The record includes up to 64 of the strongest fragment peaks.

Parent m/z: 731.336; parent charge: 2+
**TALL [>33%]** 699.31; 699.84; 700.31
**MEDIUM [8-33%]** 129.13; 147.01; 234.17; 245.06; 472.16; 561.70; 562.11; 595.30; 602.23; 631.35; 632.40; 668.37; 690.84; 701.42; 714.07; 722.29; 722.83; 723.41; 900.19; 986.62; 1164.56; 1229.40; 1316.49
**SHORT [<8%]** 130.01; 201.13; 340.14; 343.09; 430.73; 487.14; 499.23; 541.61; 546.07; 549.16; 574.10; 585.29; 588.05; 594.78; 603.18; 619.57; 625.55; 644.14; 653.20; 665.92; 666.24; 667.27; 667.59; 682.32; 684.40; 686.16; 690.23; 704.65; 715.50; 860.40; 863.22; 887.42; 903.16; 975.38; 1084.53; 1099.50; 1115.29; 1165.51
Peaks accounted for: y1 = 147.01, y2 = 234.17, y5 = 631.35, y7 = 860.40, y7^2 = 430.73, y8 = 975.38, y9^2 = 561.70, b3 = 340.14, b4 = 487.14, b5 = 602.23, b9 = 1115.29, y1-18 = 129.13, b5-17 = 585.29, b6-17 = 699.31, a5 = 574.10, precursor-18^2 = 722.29, b5 iso1 = 603.18
Leading candidate: [Gln->pyro-Glu]-QIDM[Oxidation]DNDRQLSK
Conf.: almost certain
Modifications: cyclisation to pyroglutamate on the N-terminus and oxidation on M4
Elemental formula: C58H96N18O24S
Theoretical neutral mass: 1460.6566 Da
Intensity explained: 35%
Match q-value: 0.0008
Observed mass: 1460.657 Da

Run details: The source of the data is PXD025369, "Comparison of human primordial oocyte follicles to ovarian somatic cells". The biological source of the sample is Homo sapiens. Protease: trypsin. The measurements used Orbitrap Eclipse as the mass spectrometer and HCD for fragmentation. Fragment m/z values are accurate only to about 0.5.